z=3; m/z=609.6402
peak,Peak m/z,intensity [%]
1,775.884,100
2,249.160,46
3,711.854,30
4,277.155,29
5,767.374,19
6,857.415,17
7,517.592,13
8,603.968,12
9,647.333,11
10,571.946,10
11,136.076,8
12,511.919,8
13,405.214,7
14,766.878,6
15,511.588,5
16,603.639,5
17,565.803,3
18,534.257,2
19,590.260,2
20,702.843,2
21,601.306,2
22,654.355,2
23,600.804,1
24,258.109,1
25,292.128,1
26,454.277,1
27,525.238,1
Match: LYQEYNFSKAEGHLK
Chance of being right: 0.99
Alternative assignments: none found
Modifications: none
Molecular formula: C84H123N21O25
Error: -0.6 ppm
Intensity explained: 94%
Bonds covered: 7 of 14
Measured neutral mass: 1825.899 Da
Fragment annotation:
imm Y: 136.076
a(2): 249.160
int QE: 258.109
b(2): 277.155
int YQ: 292.128
b(3): 405.214
y(4): 454.277
y(13)+++: 517.592
b(4): 534.257
y(10)++: 565.803
y(14)+++: 571.946
parent-H2O+++: 603.639
parent-NH3+++: 603.968
y(11)++: 647.333
y(6): 654.355
y(12)-H2O++: 702.843
y(12)++: 711.854
y(13)-H2O++: 766.878
y(13)-NH3++: 767.374
y(13)++: 775.884
y(14)++: 857.415

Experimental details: The sample: run type: standard. Fragmentation mode: HCD. These are synthetic peptides, not a digest.